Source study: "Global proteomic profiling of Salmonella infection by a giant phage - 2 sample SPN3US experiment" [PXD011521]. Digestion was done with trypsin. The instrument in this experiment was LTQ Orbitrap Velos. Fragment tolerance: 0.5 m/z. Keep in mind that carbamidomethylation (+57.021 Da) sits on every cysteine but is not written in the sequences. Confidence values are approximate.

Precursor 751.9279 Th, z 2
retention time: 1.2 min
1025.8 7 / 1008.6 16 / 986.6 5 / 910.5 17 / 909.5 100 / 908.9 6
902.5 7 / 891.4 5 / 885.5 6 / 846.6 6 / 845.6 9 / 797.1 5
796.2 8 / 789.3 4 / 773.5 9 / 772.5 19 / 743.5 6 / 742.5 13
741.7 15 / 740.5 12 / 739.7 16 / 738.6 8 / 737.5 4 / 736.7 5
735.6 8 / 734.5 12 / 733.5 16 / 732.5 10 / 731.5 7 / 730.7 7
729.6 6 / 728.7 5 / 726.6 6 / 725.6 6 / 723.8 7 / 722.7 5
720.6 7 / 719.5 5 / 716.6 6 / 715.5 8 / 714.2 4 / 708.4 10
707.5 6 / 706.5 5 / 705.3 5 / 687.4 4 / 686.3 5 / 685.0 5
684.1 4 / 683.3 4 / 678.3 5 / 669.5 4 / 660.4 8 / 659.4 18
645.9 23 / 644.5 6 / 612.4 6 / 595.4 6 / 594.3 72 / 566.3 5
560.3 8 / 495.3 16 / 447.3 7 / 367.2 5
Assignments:
b4+: 367.2
b5+: 495.3
a6+: 566.3
b6+: 594.3
y6+: 612.4
b9+: 891.4
y9+: 909.5
y9+ M+1: 910.5
y10+: 1008.6
Ranked matches: {"[Gln->pyro-Glu]-QLAAQVPAEPVVLGK": 0.90}
Modified residues: cyclisation to pyroglutamate on the N-terminus
Bonds covered: 4 of 14
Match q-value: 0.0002
Residues whose order the peaks leave open: Q1-A4, P7-E9, P10-K15